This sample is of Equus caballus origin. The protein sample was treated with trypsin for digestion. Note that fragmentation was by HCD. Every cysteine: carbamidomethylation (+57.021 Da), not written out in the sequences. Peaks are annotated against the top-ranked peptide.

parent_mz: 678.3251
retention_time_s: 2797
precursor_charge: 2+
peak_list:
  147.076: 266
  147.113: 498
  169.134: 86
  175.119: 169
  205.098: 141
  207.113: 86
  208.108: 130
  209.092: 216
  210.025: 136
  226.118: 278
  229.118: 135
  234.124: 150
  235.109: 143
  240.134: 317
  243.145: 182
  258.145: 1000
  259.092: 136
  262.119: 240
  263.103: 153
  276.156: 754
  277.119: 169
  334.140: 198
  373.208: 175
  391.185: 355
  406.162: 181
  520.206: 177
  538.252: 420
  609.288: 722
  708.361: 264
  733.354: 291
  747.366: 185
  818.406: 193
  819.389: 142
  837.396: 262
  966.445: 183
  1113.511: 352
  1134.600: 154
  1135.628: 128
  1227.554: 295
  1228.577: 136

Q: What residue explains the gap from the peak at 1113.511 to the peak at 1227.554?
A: The step is 114.043; asparagine (N) has residue mass 114.043 and matches it.

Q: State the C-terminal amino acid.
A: Lysine [K].

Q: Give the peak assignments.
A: 147.113 [y1], 226.118 [b2-NH3], 229.118 [internal-EV], 234.124 [internal-NF-CO], 235.109 [internal-FD-CO], 243.145 [b2], 258.145 [y2-H2O], 259.092 [internal-EE], 262.119 [internal-NF], 263.103 [internal-FD], 276.156 [y2], 277.119 [internal-FE], 334.140 [internal-AFD], 391.185 [y3], 406.162 [internal-FEE], 520.206 [internal-NFEE], 538.252 [y4], 609.288 [y5], 708.361 [y6], 747.366 [b6], 818.406 [b7], 819.389 [y7-H2O], 837.396 [y7], 966.445 [y8], 1113.511 [y9], 1227.554 [y10]

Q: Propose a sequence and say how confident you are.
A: KNFEEVAFDEK [secure]